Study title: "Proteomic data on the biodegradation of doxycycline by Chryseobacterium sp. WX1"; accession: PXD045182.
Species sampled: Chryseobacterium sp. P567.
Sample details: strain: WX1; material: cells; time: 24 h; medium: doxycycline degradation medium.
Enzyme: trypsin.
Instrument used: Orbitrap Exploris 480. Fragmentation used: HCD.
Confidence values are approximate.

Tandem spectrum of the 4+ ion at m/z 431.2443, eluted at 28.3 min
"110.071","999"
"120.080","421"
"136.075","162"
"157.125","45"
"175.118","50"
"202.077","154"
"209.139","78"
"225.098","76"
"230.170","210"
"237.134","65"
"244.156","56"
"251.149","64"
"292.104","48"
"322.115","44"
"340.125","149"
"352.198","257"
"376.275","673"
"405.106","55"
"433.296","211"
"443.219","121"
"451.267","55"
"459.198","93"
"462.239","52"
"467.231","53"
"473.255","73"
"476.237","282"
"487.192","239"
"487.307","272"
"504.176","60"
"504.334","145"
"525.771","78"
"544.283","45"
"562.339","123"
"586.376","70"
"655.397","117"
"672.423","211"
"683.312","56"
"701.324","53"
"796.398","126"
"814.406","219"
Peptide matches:
1. HSDFITLHVPAQK[+229.1629] (confidence 0.65)
2. HSDFITIHVPAQK[+229.1629] (confidence 0.30)
Leucine and isoleucine cannot be told apart here.
Neutral mass: 1720.948 Da
Fragment assignments (best match): immonium H at 110.071, immonium F at 120.080, internal-HV-CO at 209.139, b2 at 225.098, cleaved tag at 230.170, internal-HV at 237.134, y2-NH3^2 at 244.156, internal-LH at 251.149, b3-H2O at 322.115, b3 at 340.125, internal-TLH at 352.198, y1 at 376.275, internal-TLHV at 451.267, a4 at 459.198, b8-H2O^2 at 467.231, b8^2 at 476.237, b4 at 487.192, y2-NH3 at 487.307, y2 at 504.334, b9^2 at 525.771, y4-NH3 at 655.397, y4 at 672.423, b6-H2O at 683.312, b6 at 701.324, b7-H2O at 796.398, b7 at 814.406